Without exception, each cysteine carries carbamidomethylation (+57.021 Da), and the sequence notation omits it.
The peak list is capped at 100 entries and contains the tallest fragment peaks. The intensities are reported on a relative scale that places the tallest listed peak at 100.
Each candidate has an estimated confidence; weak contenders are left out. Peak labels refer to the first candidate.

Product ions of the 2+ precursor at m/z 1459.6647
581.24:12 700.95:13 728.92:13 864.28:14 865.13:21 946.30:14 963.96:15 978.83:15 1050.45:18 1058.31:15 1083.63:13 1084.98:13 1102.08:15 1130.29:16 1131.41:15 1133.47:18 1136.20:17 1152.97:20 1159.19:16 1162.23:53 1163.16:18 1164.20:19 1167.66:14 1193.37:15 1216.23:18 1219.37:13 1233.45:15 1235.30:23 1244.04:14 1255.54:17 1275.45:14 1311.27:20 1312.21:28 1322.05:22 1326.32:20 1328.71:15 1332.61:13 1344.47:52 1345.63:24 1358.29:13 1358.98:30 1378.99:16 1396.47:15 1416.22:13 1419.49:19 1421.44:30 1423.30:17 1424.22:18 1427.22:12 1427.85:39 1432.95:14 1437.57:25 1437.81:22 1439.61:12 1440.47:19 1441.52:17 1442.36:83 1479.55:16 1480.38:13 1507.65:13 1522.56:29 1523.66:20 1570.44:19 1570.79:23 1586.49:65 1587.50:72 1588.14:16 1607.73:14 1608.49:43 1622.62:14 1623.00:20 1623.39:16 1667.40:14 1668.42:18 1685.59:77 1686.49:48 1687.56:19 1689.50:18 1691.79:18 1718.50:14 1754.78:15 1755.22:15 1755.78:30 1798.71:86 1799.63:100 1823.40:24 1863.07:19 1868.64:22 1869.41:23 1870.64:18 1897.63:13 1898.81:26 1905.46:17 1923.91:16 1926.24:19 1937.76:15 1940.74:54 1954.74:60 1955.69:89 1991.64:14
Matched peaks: 864.28: y8, 1050.45: y10 +AD, 1164.20: y11 +N, 1311.27: y12 +F, 1439.61: y13 +Q, 1586.49: y14 +M[+15.9949], 1685.59: y15 +V, 1798.71: y16 +I, 1897.63: y17 +V, 1954.74: y18 +G, 1084.98: y20^2 +LT, 1133.47: y21^2 +P, 1162.23: y22^2 +G, 1416.22: y26^2, 1233.45: b12, 1332.61: b13 +V, 1479.55: b14 +M[+15.9949], 1607.73: b15 +Q, 1754.78: b16 +F, 1868.64: b17 +N, 1937.76: y18-NH3, 946.30: b9-H2O, 1480.38: b14 iso1, 1587.50: y14 iso1, 1686.49: y15 iso1, 1799.63: y16 iso1, 1955.69: y18 iso1
First choice: SDTEYGPLTGVIVM[+15.9949]QFNADNATDQTSK (prob. 99%)
Chemical formula: C123H192N32O48S | Explained intensity: 38% | Cleavages seen: 14 of 26 | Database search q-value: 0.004 | Observed mass: 2917.315 Da | Order not shown by the fragments: D2-Y5, L8-T9, A18-D19, N20-K27

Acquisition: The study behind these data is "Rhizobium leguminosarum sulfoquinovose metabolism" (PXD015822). Species sampled: Rhizobium cf. leguminosarum. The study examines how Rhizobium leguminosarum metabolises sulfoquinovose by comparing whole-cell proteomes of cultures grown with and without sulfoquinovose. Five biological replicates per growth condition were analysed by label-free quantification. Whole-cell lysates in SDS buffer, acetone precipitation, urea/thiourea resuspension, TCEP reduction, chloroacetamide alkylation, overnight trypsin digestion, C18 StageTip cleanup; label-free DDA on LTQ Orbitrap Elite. Conditions of this sample: material: whole cell lysate; treatment: sulfoquinovose. Digested with trypsin. Fragment spectra were generated by CID and measured on LTQ Orbitrap Elite. Expect fragment mass errors of up to 0.5 m/z.